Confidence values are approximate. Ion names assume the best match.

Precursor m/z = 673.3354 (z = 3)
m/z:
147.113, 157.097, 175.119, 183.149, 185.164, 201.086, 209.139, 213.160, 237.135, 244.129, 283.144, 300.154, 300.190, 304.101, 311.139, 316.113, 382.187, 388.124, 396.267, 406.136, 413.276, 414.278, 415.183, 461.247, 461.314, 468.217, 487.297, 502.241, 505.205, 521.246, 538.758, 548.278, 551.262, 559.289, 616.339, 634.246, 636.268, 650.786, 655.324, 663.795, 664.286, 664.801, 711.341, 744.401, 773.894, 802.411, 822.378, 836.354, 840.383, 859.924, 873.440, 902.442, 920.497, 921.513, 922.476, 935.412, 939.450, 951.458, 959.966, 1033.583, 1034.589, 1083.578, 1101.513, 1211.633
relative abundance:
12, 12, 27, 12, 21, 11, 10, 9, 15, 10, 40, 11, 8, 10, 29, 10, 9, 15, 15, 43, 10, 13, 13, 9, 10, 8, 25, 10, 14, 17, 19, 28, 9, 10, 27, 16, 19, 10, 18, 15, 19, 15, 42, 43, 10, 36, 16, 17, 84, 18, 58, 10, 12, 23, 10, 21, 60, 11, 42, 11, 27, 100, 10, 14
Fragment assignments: 175.119 y1+, 487.297 y4+, 616.339 y5+, 744.401 y6+, 873.440 y7+, 1083.578 y9+, 1211.633 y10+, 773.894 y13++, 802.411 y14++, 859.924 y15++, 959.966 y17++, 157.097 b2+, 300.154 b3+, 415.183 b4+, 935.412 b9+, 468.217 b9++, 951.458 y17-NH3++, 316.113 internal GE[Methyl]D
Plausible peptides:
  VGE[Methyl]DGPTHQPIEQEAQIR (90%)
Modified residues: methylation on E3; Theoretical neutral mass: 2016.9865 Da; Precursor error: -1.0 ppm; Order not fixed by the main ion series: P6-H8, P10-I11, A15-I17

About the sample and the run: Species sampled: Maribacter sp. MAR_2009_72. Recorded for this sample: strain: MAR_2009_72 (DSM 29384); material: cells; medium: HaHa_100V with 0.3 g/L casamino acids; treatment: galactose; dose: 2 g/L; time: harvest at OD600 0.25. The protein sample was treated with trypsin for digestion. The peptide ions were fragmented by HCD; the mass spectrometer was Q Exactive HF.